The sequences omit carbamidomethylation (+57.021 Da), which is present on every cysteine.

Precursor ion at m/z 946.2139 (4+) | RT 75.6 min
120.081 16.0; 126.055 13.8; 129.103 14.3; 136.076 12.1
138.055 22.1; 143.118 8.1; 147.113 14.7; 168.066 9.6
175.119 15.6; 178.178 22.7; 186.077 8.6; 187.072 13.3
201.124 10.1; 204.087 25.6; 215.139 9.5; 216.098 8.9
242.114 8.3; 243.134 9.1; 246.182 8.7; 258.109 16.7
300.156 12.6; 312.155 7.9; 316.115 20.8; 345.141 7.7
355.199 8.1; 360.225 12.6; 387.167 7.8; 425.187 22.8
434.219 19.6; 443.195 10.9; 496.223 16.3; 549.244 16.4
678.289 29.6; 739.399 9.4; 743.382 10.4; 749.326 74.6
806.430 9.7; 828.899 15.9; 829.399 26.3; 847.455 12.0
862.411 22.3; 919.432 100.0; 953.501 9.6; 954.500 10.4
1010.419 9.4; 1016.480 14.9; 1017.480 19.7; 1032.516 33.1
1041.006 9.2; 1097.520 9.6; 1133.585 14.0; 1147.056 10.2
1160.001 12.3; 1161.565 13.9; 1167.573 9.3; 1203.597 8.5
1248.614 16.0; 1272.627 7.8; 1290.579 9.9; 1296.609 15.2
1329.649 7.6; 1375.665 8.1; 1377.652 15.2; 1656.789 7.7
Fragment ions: 175.119 y1 +R; 434.219 y3 +QM; 549.244 y4 +D; 678.289 y5 +E; 749.326 y6 +A; 862.411 y7 +I; 919.432 y8 +G; 1032.516 y9 +L; 1161.565 y10 +E; 743.382 y20^3; 187.072 b2 +GE; 316.115 b3 +E; 1167.573 b11; 1296.609 b12 +E; 1097.520 b22^2; 1147.056 b23^2 +V; 1203.597 b24^2 +L; 1375.665 b27^2 +SQE; 201.124 internal-LS; 215.139 internal-LT; 216.098 internal-SQ; 243.134 internal-EI; 258.109 internal-QE; 300.156 internal-LGE; 312.155 internal-PDV; 345.141 internal-SQE; 355.199 internal-EKP
Assignment: GEEILTQHSTAEGSGGLGEKPDVLSQELGIAEDQMR (confidence 0.90)
Theoretical neutral mass: 3780.8112 Da | Precursor error: +4.0 ppm | Explained intensity: 51% | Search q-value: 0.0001 | Order taken from the database: G1-E2, I4-A11, G13-G16, L17-D22, S25-Q26, Q34-M35

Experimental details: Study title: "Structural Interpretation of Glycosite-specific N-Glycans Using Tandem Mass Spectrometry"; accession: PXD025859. Sample details: organism: Mus musculus; material: brain; treatment: untreated; extract: MAX glycopeptide enrichment. The peptides come from proteins digested with trypsin. MS2 spectra: HCD, acquired on Orbitrap Fusion Lumos.